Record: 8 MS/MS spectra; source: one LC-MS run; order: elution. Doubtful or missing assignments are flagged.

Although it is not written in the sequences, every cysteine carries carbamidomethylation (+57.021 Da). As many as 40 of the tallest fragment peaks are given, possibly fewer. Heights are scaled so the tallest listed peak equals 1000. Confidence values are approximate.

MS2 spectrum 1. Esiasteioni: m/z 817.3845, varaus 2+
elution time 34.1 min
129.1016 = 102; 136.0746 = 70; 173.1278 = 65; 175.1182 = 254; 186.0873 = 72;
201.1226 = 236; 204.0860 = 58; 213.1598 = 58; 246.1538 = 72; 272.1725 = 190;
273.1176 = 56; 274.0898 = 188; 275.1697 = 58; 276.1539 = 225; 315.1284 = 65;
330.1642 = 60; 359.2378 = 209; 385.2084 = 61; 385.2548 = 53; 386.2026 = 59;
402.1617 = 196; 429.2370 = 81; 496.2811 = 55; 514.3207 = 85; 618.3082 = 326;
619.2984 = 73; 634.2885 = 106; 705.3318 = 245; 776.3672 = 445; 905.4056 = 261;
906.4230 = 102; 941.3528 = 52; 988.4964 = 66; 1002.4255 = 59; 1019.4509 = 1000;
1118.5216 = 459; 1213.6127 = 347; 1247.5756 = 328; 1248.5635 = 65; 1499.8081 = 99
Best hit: ISGQEVNEAACDIAR isolated at M+1 - 90%
Fragment assignments:
129.1016 = 102 = ?; 136.0746 = 70 = ?; 173.1278 = 65 = a2; 175.1182 = 254 = y1; 186.0873 = 72 = int GQ;
201.1226 = 236 = b2; 204.0860 = 58 = ?; 213.1598 = 58 = ?; 246.1538 = 72 = y2; 272.1725 = 190 = ?;
273.1176 = 56 = int SGQ; 274.0898 = 188 = ?; 275.1697 = 58 = ?; 276.1539 = 225 = ?; 315.1284 = 65 = int GQE;
330.1642 = 60 = ?; 359.2378 = 209 = y3; 385.2084 = 61 = ?; 385.2548 = 53 = ?; 386.2026 = 59 = b4;
402.1617 = 196 = int SGQE; 429.2370 = 81 = ?; 496.2811 = 55 = ?; 514.3207 = 85 = ?; 618.3082 = 326 = ?;
619.2984 = 73 = ?; 634.2885 = 106 = y5; 705.3318 = 245 = y6; 776.3672 = 445 = y7; 905.4056 = 261 = y8;
906.4230 = 102 = ?; 941.3528 = 52 = ?; 988.4964 = 66 = ?; 1002.4255 = 59 = y9-NH3; 1019.4509 = 1000 = y9;
1118.5216 = 459 = y10; 1213.6127 = 347 = ?; 1247.5756 = 328 = ?; 1248.5635 = 65 = ?; 1499.8081 = 99 = ?

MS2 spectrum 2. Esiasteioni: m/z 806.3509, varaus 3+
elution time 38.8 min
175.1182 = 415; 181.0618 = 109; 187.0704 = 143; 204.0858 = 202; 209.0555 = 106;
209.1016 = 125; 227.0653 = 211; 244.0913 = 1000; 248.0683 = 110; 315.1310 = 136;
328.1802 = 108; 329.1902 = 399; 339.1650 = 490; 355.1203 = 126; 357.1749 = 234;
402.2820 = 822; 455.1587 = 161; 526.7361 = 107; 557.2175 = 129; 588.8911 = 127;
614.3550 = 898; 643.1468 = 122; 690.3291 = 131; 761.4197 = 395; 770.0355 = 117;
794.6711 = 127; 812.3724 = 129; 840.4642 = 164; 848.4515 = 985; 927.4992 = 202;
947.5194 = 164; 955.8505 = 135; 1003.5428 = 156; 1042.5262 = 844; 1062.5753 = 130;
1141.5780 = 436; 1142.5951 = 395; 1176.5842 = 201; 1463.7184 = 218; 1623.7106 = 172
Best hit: DQAGEYECSAENDVSFPDVRK isolated at M+1 - 90%
Fragment assignments:
175.1182 = 415 = ?; 181.0618 = 109 = ?; 187.0704 = 143 = int GE; 204.0858 = 202 = ?; 209.0555 = 106 = ?;
209.1016 = 125 = ?; 227.0653 = 211 = b2-NH3; 244.0913 = 1000 = b2; 248.0683 = 110 = int CS; 315.1310 = 136 = b3;
328.1802 = 108 = ?; 329.1902 = 399 = ?; 339.1650 = 490 = ?; 355.1203 = 126 = b4-NH3; 357.1749 = 234 = ?;
402.2820 = 822 = y3; 455.1587 = 161 = ?; 526.7361 = 107 = ?; 557.2175 = 129 = ?; 588.8911 = 127 = ?;
614.3550 = 898 = y5; 643.1468 = 122 = ?; 690.3291 = 131 = ?; 761.4197 = 395 = y6; 770.0355 = 117 = ?;
794.6711 = 127 = ?; 812.3724 = 129 = y14(2+); 840.4642 = 164 = ?; 848.4515 = 985 = y7; 927.4992 = 202 = ?;
947.5194 = 164 = y8; 955.8505 = 135 = ?; 1003.5428 = 156 = ?; 1042.5262 = 844 = ?; 1062.5753 = 130 = y9;
1141.5780 = 436 = ?; 1142.5951 = 395 = ?; 1176.5842 = 201 = y10; 1463.7184 = 218 = y13; 1623.7106 = 172 = y14

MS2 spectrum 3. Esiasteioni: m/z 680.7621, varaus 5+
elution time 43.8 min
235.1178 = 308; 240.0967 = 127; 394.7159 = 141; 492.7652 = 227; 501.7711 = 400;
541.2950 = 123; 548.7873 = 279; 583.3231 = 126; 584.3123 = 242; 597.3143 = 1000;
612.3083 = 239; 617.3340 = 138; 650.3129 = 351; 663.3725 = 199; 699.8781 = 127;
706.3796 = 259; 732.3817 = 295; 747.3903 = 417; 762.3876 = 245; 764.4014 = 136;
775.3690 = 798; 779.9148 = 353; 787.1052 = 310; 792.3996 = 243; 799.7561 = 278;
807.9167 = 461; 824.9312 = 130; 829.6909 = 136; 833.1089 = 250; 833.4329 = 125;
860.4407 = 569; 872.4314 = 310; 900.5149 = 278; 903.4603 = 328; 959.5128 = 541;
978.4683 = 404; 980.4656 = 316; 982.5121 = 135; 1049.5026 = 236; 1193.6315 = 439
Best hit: SPRPSSYKVILGAHQEVNLEPHVQEIEVSR isolated at M+1 - 90%
Fragment assignments:
235.1178 = 308 = int PH; 240.0967 = 127 = ?; 394.7159 = 141 = ?; 492.7652 = 227 = b9-H2O(2+); 501.7711 = 400 = b9(2+);
541.2950 = 123 = b15(3+); 548.7873 = 279 = y9(2+); 583.3231 = 126 = ?; 584.3123 = 242 = b16(3+); 597.3143 = 1000 = y10(2+);
612.3083 = 239 = b6; 617.3340 = 138 = b17(3+); 650.3129 = 351 = ?; 663.3725 = 199 = ?; 699.8781 = 127 = ?;
706.3796 = 259 = ?; 732.3817 = 295 = y6; 747.3903 = 417 = ?; 762.3876 = 245 = ?; 764.4014 = 136 = ?;
775.3690 = 798 = b7; 779.9148 = 353 = ?; 787.1052 = 310 = ?; 792.3996 = 243 = ?; 799.7561 = 278 = y21(3+);
807.9167 = 461 = ?; 824.9312 = 130 = y14(2+); 829.6909 = 136 = ?; 833.1089 = 250 = ?; 833.4329 = 125 = ?;
860.4407 = 569 = y7; 872.4314 = 310 = ?; 900.5149 = 278 = ?; 903.4603 = 328 = b8; 959.5128 = 541 = y8;
978.4683 = 404 = ?; 980.4656 = 316 = ?; 982.5121 = 135 = b18(2+); 1049.5026 = 236 = ?; 1193.6315 = 439 = y10

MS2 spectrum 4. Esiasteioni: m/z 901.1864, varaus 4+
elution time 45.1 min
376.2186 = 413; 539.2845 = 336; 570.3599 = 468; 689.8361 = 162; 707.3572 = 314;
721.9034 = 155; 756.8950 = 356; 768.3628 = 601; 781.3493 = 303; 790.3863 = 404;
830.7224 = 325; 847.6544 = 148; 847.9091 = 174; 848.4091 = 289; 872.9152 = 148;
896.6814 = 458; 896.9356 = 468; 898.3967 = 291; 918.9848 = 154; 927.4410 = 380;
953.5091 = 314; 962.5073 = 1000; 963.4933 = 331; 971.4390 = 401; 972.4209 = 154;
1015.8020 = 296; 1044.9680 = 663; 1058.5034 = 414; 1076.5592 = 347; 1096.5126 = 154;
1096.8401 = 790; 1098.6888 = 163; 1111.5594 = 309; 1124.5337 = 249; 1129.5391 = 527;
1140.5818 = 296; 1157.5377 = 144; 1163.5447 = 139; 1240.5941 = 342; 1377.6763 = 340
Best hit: LTVDKSRWQQGNVFSCSVMHEALHNHYTQK isolated at M+1 - 90%
Fragment assignments:
376.2186 = 413 = y3; 539.2845 = 336 = y4; 570.3599 = 468 = ?; 689.8361 = 162 = ?; 707.3572 = 314 = b12(2+);
721.9034 = 155 = ?; 756.8950 = 356 = b13(2+); 768.3628 = 601 = ?; 781.3493 = 303 = ?; 790.3863 = 404 = y6;
830.7224 = 325 = b21(3+); 847.6544 = 148 = ?; 847.9091 = 174 = y14(2+); 848.4091 = 289 = y14(2+) 13C; 872.9152 = 148 = ?;
896.6814 = 458 = p-NH3(4+); 896.9356 = 468 = p-NH3(4+) 13C; 898.3967 = 291 = ?; 918.9848 = 154 = ?; 927.4410 = 380 = y7;
953.5091 = 314 = ?; 962.5073 = 1000 = ?; 963.4933 = 331 = ?; 971.4390 = 401 = y16(2+); 972.4209 = 154 = ?;
1015.8020 = 296 = ?; 1044.9680 = 663 = y17(2+); 1058.5034 = 414 = ?; 1076.5592 = 347 = ?; 1096.5126 = 154 = y27(3+);
1096.8401 = 790 = y27(3+) 13C; 1098.6888 = 163 = ?; 1111.5594 = 309 = y9; 1124.5337 = 249 = ?; 1129.5391 = 527 = y28(3+);
1140.5818 = 296 = ?; 1157.5377 = 144 = ?; 1163.5447 = 139 = ?; 1240.5941 = 342 = y10; 1377.6763 = 340 = y11

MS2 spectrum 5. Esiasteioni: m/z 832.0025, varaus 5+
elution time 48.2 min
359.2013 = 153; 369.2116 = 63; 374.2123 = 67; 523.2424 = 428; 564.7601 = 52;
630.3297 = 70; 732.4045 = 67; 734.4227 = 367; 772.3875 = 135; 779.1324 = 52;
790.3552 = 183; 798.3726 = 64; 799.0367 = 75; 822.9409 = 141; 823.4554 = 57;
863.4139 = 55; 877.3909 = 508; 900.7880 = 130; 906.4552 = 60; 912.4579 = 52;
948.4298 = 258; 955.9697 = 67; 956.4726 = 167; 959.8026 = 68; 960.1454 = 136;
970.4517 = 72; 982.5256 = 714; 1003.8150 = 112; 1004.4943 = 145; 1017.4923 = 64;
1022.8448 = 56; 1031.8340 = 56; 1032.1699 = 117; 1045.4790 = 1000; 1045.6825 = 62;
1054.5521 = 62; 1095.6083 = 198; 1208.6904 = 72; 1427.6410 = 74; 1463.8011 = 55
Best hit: ALASECAQHLSLPLRYVVVSHTAGSSCNTPASCQQQAR isolated at M+1 - 45%; alternatively ALASECAQ(+0.98)HLSLPLRYVVVSHTAGSSCNTPASCQQQAR - 25%; alternatively ALASECAQHLSLPLRYVVVSHTAGSSCN(+0.98)TPASCQQQAR - 20%
Fragment assignments (top candidate):
359.2013 = 153 = ?; 369.2116 = 63 = ?; 374.2123 = 67 = y3; 523.2424 = 428 = y9(2+); 564.7601 = 52 = y10-H2O(2+);
630.3297 = 70 = y5; 732.4045 = 67 = ?; 734.4227 = 367 = ?; 772.3875 = 135 = ?; 779.1324 = 52 = ?;
790.3552 = 183 = y6; 798.3726 = 64 = ?; 799.0367 = 75 = ?; 822.9409 = 141 = ?; 823.4554 = 57 = ?;
863.4139 = 55 = ?; 877.3909 = 508 = y7; 900.7880 = 130 = ?; 906.4552 = 60 = ?; 912.4579 = 52 = b26(3+);
948.4298 = 258 = y8; 955.9697 = 67 = ?; 956.4726 = 167 = ?; 959.8026 = 68 = ?; 960.1454 = 136 = ?;
970.4517 = 72 = ?; 982.5256 = 714 = ?; 1003.8150 = 112 = b28(3+); 1004.4943 = 145 = ?; 1017.4923 = 64 = ?;
1022.8448 = 56 = ?; 1031.8340 = 56 = ?; 1032.1699 = 117 = ?; 1045.4790 = 1000 = y9; 1045.6825 = 62 = ?;
1054.5521 = 62 = b19(2+); 1095.6083 = 198 = ?; 1208.6904 = 72 = ?; 1427.6410 = 74 = ?; 1463.8011 = 55 = ?

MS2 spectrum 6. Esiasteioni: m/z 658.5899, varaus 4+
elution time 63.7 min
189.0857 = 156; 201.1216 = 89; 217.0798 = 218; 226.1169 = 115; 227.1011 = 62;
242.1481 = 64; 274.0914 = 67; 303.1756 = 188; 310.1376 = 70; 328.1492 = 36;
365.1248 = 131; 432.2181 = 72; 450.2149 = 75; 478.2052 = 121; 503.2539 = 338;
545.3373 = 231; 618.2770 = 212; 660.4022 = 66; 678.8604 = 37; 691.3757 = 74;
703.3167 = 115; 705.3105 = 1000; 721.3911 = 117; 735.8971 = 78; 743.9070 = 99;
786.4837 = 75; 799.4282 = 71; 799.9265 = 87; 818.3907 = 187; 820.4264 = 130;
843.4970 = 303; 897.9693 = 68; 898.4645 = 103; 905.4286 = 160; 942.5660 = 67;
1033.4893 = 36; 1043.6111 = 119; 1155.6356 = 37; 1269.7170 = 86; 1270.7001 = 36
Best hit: SEIDNVKKQISNLQQSISDAEQR isolated at M+1 - 90%
Fragment assignments:
189.0857 = 156 = a2; 201.1216 = 89 = int IS; 217.0798 = 218 = b2; 226.1169 = 115 = ?; 227.1011 = 62 = ?;
242.1481 = 64 = int QI; 274.0914 = 67 = ?; 303.1756 = 188 = y2; 310.1376 = 70 = ?; 328.1492 = 36 = ?;
365.1248 = 131 = ?; 432.2181 = 72 = y3; 450.2149 = 75 = ?; 478.2052 = 121 = ?; 503.2539 = 338 = y4;
545.3373 = 231 = ?; 618.2770 = 212 = y5; 660.4022 = 66 = ?; 678.8604 = 37 = b12(2+); 691.3757 = 74 = y18(3+);
703.3167 = 115 = ?; 705.3105 = 1000 = y6; 721.3911 = 117 = ?; 735.8971 = 78 = ?; 743.9070 = 99 = ?;
786.4837 = 75 = ?; 799.4282 = 71 = b14(2+); 799.9265 = 87 = b14(2+) 13C; 818.3907 = 187 = y7; 820.4264 = 130 = ?;
843.4970 = 303 = ?; 897.9693 = 68 = b16-H2O(2+); 898.4645 = 103 = b16-NH3(2+); 905.4286 = 160 = y8; 942.5660 = 67 = ?;
1033.4893 = 36 = y9; 1043.6111 = 119 = ?; 1155.6356 = 37 = b10; 1269.7170 = 86 = ?; 1270.7001 = 36 = ?

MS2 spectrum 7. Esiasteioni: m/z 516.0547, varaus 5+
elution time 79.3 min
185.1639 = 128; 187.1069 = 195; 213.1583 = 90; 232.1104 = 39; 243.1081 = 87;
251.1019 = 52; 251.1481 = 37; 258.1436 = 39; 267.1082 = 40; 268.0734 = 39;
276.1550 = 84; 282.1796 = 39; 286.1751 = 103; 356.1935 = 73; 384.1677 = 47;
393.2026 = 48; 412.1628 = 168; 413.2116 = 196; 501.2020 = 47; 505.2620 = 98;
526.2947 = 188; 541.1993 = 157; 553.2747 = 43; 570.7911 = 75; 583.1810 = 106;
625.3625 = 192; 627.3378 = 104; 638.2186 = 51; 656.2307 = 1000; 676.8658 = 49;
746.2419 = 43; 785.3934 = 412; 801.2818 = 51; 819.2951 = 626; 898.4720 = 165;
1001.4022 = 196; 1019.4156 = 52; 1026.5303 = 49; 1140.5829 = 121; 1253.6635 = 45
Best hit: (+42.01)-M(+15.99)PCAEDYLSVVLNQLCVLHEK - 90%
Fragment assignments:
185.1639 = 128 = ?; 187.1069 = 195 = ?; 213.1583 = 90 = ?; 232.1104 = 39 = ?; 243.1081 = 87 = ?;
251.1019 = 52 = ?; 251.1481 = 37 = ?; 258.1436 = 39 = y2-H2O; 267.1082 = 40 = ?; 268.0734 = 39 = ?;
276.1550 = 84 = y2; 282.1796 = 39 = ?; 286.1751 = 103 = int SVV; 356.1935 = 73 = int LNQ; 384.1677 = 47 = ?;
393.2026 = 48 = y6(2+); 412.1628 = 168 = ?; 413.2116 = 196 = y3; 501.2020 = 47 = ?; 505.2620 = 98 = y8-NH3(2+);
526.2947 = 188 = y4; 541.1993 = 157 = ?; 553.2747 = 43 = ?; 570.7911 = 75 = y9(2+); 583.1810 = 106 = ?;
625.3625 = 192 = y5; 627.3378 = 104 = y10(2+); 638.2186 = 51 = ?; 656.2307 = 1000 = ?; 676.8658 = 49 = y11(2+);
746.2419 = 43 = ?; 785.3934 = 412 = y6; 801.2818 = 51 = ?; 819.2951 = 626 = ?; 898.4720 = 165 = y7;
1001.4022 = 196 = ?; 1019.4156 = 52 = ?; 1026.5303 = 49 = y8; 1140.5829 = 121 = y9; 1253.6635 = 45 = y10

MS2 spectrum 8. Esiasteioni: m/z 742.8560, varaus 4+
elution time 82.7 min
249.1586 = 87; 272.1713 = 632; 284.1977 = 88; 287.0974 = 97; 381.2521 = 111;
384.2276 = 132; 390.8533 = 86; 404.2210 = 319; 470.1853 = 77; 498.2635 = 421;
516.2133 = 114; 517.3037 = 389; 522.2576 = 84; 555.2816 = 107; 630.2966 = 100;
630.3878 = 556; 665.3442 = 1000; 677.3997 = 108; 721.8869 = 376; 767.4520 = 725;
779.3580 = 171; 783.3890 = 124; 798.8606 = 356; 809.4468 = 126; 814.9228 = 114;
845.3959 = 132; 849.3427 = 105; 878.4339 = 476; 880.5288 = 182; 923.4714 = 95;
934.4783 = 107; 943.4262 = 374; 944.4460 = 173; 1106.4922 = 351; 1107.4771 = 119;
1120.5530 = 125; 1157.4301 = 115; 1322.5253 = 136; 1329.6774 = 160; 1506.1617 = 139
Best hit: GFGSLNDEGEGEFWLGNDYLHLLTQR isolated at M+1 - 90%
Fragment assignments:
249.1586 = 87 = ?; 272.1713 = 632 = ?; 284.1977 = 88 = ?; 287.0974 = 97 = int GND; 381.2521 = 111 = ?;
384.2276 = 132 = y6(2+); 390.8533 = 86 = ?; 404.2210 = 319 = y3; 470.1853 = 77 = ?; 498.2635 = 421 = ?;
516.2133 = 114 = ?; 517.3037 = 389 = y4; 522.2576 = 84 = ?; 555.2816 = 107 = ?; 630.2966 = 100 = ?;
630.3878 = 556 = y5; 665.3442 = 1000 = y11(2+); 677.3997 = 108 = ?; 721.8869 = 376 = y12(2+); 767.4520 = 725 = y6;
779.3580 = 171 = ?; 783.3890 = 124 = ?; 798.8606 = 356 = ?; 809.4468 = 126 = ?; 814.9228 = 114 = y13(2+);
845.3959 = 132 = ?; 849.3427 = 105 = ?; 878.4339 = 476 = ?; 880.5288 = 182 = y7; 923.4714 = 95 = ?;
934.4783 = 107 = ?; 943.4262 = 374 = ?; 944.4460 = 173 = ?; 1106.4922 = 351 = ?; 1107.4771 = 119 = ?;
1120.5530 = 125 = ?; 1157.4301 = 115 = ?; 1322.5253 = 136 = ?; 1329.6774 = 160 = y11; 1506.1617 = 139 = ?

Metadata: Origin (species): Homo sapiens. Conditions of this sample: material: urine; method: MStern blot, Q Exactive, 75 min gradient, DDA. Digestion protease: trypsin. Fragmented using HCD.